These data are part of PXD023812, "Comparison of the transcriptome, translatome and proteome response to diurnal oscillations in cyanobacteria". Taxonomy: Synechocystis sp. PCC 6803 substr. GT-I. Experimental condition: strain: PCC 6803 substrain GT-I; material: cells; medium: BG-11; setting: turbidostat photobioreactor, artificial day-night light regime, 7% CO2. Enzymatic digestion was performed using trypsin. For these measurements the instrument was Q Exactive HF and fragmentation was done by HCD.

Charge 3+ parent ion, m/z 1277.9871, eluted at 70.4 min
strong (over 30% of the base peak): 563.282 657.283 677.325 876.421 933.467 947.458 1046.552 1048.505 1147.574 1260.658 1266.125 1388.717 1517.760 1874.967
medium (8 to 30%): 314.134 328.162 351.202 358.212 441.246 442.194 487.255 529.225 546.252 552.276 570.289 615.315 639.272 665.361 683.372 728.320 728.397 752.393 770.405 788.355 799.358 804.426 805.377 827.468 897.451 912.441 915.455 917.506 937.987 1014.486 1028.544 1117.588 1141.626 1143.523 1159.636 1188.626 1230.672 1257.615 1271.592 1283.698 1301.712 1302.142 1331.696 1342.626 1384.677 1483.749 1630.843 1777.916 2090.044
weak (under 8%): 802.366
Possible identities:
1) EIAQQLSYIIAAPTDQSQPFLEGAIVTAAQNPDGFK (prob. 0.99)
Mods: none | Molecular formula: C172H267N43O56 | Calculated mass: 3830.9367 Da | Mass error: +0.7 ppm | Share of listed intensity explained: 85% | Bond coverage: 24 of 35 | Measured neutral mass: 3830.939 Da | Order not shown by the fragments: E1-Q5, P13-Q16, S17-Q18, P32-D33, G34-K36
Assignments: y18 = 1874.97 | y10 = 1048.51 | y11 = 1147.57 | y14 = 1388.72 | y5 = 563.28 | y8 = 876.42 | y12 = 1260.66 | b9 = 1046.55 | y9 = 947.46 | y15 = 1517.76 | y6 = 677.33 | PTDQSQ internal = 657.28 | b8 = 933.47 | y24^2 = 1266.13 | b8-H2O = 915.46 | b12 = 1301.71 | b11 = 1230.67 | b6 = 683.37 | PTDQ internal = 442.19 | b10 = 1159.64 | y7 = 805.38 | y3 = 351.20 | b9-H2O = 1028.54 | PFLEGA internal = 615.32 | y16 = 1630.84 | y13 = 1331.70 | b5 = 570.29 | b6-H2O = 665.36 | y5-NH3 = 546.25 | PFLE internal = 487.26 | y18^2 = 937.99 | y24-NH3^2 = 1257.62 | b5-H2O = 552.28 | IAQQ internal = 441.25 | AQQ internal = 328.16 | b12-H2O = 1283.70 | b7-H2O = 752.39 | y7-NH3 = 788.36 | b7 = 770.41 | PTDQS internal = 529.23 | PFL internal = 358.21 | PTD internal = 314.13 | y17 = 1777.92 | y20 = 2090.04 | b10-H2O = 1141.63